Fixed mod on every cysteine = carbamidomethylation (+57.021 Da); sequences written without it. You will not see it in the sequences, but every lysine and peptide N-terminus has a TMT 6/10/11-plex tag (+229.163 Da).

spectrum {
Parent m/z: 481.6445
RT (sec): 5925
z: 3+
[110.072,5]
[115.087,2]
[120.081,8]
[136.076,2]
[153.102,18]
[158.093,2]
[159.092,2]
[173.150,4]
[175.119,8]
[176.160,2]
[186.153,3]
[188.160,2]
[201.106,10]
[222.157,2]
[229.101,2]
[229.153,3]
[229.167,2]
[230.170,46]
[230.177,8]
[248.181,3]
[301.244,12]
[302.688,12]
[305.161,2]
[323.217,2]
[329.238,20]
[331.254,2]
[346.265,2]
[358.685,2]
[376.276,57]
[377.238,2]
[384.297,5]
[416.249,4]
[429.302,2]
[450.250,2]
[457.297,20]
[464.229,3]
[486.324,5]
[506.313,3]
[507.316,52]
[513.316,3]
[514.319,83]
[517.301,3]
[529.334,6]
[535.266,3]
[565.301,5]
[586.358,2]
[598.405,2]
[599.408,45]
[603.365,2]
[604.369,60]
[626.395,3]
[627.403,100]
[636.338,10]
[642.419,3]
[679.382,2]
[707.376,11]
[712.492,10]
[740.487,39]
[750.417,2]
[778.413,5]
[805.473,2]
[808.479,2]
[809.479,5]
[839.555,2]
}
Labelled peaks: 201.11 -> internal PM-CO, 229.10 -> internal PM, 230.17 -> whole tag, 301.24 -> a1, 302.69 -> y3^2, 329.24 -> b1, 376.28 -> y1, 429.30 -> a2, 457.30 -> b2, 486.32 -> a3, 507.32 -> y2, 514.32 -> b3, 586.36 -> y3-H2O, 599.41 -> a4, 604.37 -> y3, 627.40 -> b4, 712.49 -> a5, 740.49 -> b5, 839.56 -> b6
Best hit: VQGLLVPMK
ID confidence: 99%
Chemical formula: C61[13C]8H121N13[15N]2O15S
Theoretical neutral mass: 1441.9096 Da
Precursor mass error: +1.4 ppm
Bond coverage: 8 of 8
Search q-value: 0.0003
Order taken from the database: none

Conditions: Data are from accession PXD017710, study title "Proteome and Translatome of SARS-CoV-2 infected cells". organism=Homo sapiens. Experimental condition: run type: fraction series; material: cells; fraction: 8. Proteolysis: trypsin. Fragmentation by HCD; spectra measured on Q Exactive HF.